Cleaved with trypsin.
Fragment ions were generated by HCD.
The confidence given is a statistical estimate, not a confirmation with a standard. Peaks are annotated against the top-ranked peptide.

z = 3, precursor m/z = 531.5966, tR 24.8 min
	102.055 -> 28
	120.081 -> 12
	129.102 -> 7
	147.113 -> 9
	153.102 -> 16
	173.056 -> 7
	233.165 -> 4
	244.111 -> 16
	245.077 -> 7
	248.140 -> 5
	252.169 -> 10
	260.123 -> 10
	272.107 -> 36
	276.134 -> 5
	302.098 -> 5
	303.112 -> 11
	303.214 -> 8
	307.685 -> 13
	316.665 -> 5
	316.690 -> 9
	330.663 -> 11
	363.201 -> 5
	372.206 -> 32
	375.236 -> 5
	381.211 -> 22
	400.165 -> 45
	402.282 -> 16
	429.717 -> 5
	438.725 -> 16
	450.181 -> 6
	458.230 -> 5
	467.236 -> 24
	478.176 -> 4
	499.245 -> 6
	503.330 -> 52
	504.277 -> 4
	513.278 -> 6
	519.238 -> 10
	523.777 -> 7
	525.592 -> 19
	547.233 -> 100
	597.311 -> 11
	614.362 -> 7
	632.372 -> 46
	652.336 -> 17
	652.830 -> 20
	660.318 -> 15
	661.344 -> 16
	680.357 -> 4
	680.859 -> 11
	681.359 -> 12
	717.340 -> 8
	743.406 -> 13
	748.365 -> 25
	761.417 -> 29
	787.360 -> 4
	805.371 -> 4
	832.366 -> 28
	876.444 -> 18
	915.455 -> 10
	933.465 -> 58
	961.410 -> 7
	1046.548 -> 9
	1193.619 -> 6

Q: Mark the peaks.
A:
147.11 y1 +K
303.21 y2 +R
402.28 y3 +V
503.33 y4 +T
252.17 y4++
632.37 y5 +E
316.69 y5++
761.42 y6 +E
381.21 y6++
876.44 y7 +D
438.73 y7++
933.47 y8 +G
467.24 y8++
1046.55 y9 +L
523.78 y9++
1193.62 y10 +F
597.31 y10++
661.34 y11++ +Q
272.11 b2 +[Carbamyl]-PM
400.17 b3 +Q
547.23 b4 +F
660.32 b5 +L
717.34 b6 +G
832.37 b7 +D
961.41 b8 +E
129.10 y1-H2O
614.36 y5-H2O
307.69 y5-H2O++
743.41 y6-H2O
372.21 y6-H2O++
429.72 y7-H2O++
915.46 y8-H2O
458.23 y8-H2O++
652.34 y11-H2O++
652.83 y11-NH3++
244.11 a2
519.24 a4
525.59 prec-H2O+++
173.06 int. GD
245.08 int. DE
248.14 int. QF-CO
276.13 int. QF
302.10 int. GDE
102.06 imm E
120.08 imm F

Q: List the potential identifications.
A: [Carbamyl]-PMQFLGDEETVRK
Confidence: almost certain, 99%
Could also be: -